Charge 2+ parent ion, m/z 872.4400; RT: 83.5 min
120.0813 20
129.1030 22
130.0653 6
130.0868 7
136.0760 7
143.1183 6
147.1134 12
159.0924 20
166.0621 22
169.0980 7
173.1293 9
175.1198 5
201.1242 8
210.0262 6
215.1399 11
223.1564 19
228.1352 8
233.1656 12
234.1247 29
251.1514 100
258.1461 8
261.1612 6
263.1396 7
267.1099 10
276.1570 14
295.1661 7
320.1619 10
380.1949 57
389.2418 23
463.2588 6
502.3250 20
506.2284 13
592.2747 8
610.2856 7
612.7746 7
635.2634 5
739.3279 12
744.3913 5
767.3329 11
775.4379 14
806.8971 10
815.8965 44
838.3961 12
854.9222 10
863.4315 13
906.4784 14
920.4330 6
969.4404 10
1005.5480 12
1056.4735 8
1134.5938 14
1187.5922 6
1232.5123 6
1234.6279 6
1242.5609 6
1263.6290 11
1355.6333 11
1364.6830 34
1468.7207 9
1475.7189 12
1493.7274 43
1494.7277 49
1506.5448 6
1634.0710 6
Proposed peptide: LHETEEVMSWILEK
Reliability: very high
Also possible: none found
Modified residues: none
Elemental formula: C78H122N18O25S
Mass error: +6.0 ppm
Intensity explained: 71%
Cleavages seen: 13 of 13
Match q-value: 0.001
Precursor neutral mass: 1742.865 Da
Termini: one end was not made by the enzyme
Peak annotations: [(129.1030, "y1-H2O+"), (130.0868, "y1-NH3+"), (147.1134, "y1+"), (159.0924, "imm(W)"), (223.1564, "a2+"), (251.1514, "b2+"), (258.1461, "y2-H2O+"), (267.1099, "internal HE"), (276.1570, "y2+"), (380.1949, "b3+"), (389.2418, "y3+"), (502.3250, "y4+"), (592.2747, "b5-H2O+"), (610.2856, "b5+"), (612.7746, "b10-H2O++"), (739.3279, "b6+"), (775.4379, "y6+"), (806.8971, "y13-H2O++"), (815.8965, "y13++"), (838.3961, "b7+"), (863.4315, "p-H2O++"), (906.4784, "y7+"), (969.4404, "b8+"), (1005.5480, "y8+"), (1056.4735, "b9+"), (1134.5938, "y9+"), (1242.5609, "b10+"), (1263.6290, "y10+"), (1355.6333, "b11+"), (1364.6830, "y11+"), (1468.7207, "b12+"), (1475.7189, "y12-H2O+"), (1493.7274, "y12+"), (1494.7277, "y12+ M+1")]

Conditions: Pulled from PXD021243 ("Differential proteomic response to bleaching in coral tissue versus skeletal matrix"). The study compares how the proteome of coral tissue and skeletal matrix of Montipora capitata responds to thermal bleaching. Colonies were split into clonal halves kept at ambient (about 25 °C) or raised (about 30 °C) temperature. The runs deposited here are skeletal matrix samples from non-bleached corals. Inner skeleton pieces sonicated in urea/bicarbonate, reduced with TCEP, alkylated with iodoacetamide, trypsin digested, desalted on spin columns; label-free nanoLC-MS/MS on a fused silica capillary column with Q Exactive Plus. Experimental condition: organism: Montipora capitata; material: skeletal matrix; treatment: non-bleached. Peptides were generated by digestion with trypsin. Peptides were fragmented with HCD.